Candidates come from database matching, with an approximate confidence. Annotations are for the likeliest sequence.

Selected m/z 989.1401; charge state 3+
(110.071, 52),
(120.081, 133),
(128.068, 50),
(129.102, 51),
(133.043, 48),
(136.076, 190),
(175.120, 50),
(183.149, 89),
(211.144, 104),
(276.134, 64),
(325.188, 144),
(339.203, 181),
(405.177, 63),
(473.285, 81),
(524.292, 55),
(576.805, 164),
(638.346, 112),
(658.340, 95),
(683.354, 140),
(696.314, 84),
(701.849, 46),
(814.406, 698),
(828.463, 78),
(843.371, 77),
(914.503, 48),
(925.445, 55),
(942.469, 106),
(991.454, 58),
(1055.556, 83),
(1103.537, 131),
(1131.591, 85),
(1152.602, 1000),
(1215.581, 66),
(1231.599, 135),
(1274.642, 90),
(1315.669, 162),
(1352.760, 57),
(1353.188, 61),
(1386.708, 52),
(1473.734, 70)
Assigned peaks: immonium F = 120.081, immonium C(cam) = 133.043, immonium Y = 136.076, y1+ = 175.120, a2+ = 183.149, b2+ = 211.144, b3+ = 325.188, internal-PLQ = 339.203, y4+ = 473.285, y10++ = 576.805, y11++ = 658.340, b6+ = 683.354, y7+ = 814.406, y8-NH3+ = 925.445, y8+ = 942.469, y9+ = 1055.556, b9+ = 1103.537, y10+ = 1152.602, y20++ = 1215.581, b10+ = 1231.599, y11+ = 1315.669, y12+ = 1386.708, y13+ = 1473.734
Possible sequences:
1) PLNPNFC[Carbamidomethyl]FLQC[Carbamidomethyl]TSAYPLQPEDANLR | 99%
Intensity explained: 78% | Bond coverage: 15 of 24 | From protein: N-acetylneuraminate-9-phosphate synthase (Nans, Q99J77) | Position in protein: 174-198 | Neutral mass: 2964.398 Da | Order taken from the database: P1-L2, P4-N5, C7-L9, C11-T12, P19-D21, A22-L24

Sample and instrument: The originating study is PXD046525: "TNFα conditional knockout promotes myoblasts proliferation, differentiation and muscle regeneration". Taxonomy: Mus musculus. Conditions of this sample: material: primary myoblasts; genotype: floxed control (Tnf flox); time: 2 days differentiation; extract: cytoplasmic protein fraction. Digestion protease: trypsin. Instrument = Orbitrap Exploris 480; fragmentation = HCD.